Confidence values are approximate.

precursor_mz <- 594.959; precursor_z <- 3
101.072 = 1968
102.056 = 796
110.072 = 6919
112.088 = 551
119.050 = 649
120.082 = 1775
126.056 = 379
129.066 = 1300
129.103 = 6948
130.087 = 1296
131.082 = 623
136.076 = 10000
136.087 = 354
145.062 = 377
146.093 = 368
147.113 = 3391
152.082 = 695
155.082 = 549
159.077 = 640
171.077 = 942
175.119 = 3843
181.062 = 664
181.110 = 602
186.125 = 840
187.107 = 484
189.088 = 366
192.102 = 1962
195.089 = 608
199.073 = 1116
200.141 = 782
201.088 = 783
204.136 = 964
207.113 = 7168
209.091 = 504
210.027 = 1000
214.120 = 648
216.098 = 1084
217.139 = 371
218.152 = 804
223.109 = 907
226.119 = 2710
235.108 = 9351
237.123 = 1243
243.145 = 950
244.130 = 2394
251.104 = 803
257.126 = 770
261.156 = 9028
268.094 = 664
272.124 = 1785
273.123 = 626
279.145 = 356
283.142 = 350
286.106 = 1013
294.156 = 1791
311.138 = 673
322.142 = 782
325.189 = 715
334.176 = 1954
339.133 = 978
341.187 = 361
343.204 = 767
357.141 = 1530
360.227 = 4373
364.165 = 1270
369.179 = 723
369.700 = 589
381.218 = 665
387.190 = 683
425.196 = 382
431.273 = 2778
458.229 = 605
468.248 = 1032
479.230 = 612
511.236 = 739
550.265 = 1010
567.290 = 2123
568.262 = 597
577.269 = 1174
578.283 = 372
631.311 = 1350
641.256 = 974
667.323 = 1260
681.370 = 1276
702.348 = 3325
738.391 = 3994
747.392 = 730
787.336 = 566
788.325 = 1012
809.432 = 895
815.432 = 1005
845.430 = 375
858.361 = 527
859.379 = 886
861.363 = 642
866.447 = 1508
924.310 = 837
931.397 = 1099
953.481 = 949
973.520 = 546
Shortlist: {"VGHMLEYSGAGSYAGKR": "99%"}
Share of listed intensity explained: 32%
Cleavages seen: 10 of 16
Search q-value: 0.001
Source protein: NADP-specific glutamate dehydrogenase (gdh, P00369)
Position in protein: 205-221
Taxon: Neurospora crassa
Precursor neutral mass: 1781.855 Da
Peptide ends: one end was not made by the enzyme
What each peak is: 175.119 -> y1; 431.273 -> y4; 681.370 -> y6; 341.187 -> y6 2+; 738.391 -> y7; 369.700 -> y7 2+; 809.432 -> y8; 866.447 -> y9; 953.481 -> y10; 294.156 -> b3; 425.196 -> b4; 667.323 -> b6; 550.265 -> y11-NH3 2+; 129.103 -> a2; 216.098 -> internal SGA; 322.142 -> internal SYA; 511.236 -> internal HMLE; 102.056 -> E immonium; 110.072 -> H immonium; 112.088 -> R-NH3 immonium; 136.076 -> Y immonium

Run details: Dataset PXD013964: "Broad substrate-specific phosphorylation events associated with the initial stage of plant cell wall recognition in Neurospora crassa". Taxon: Neurospora crassa. Conditions of this sample: strain: FGSC 2489; genotype: wild type; medium: Vogel's salts, pre-grown on 2% sucrose; treatment: D-xylose; dose: 2 mM; time: 2 minute. Protein digestion was performed with trypsin. MS instrument: Q Exactive.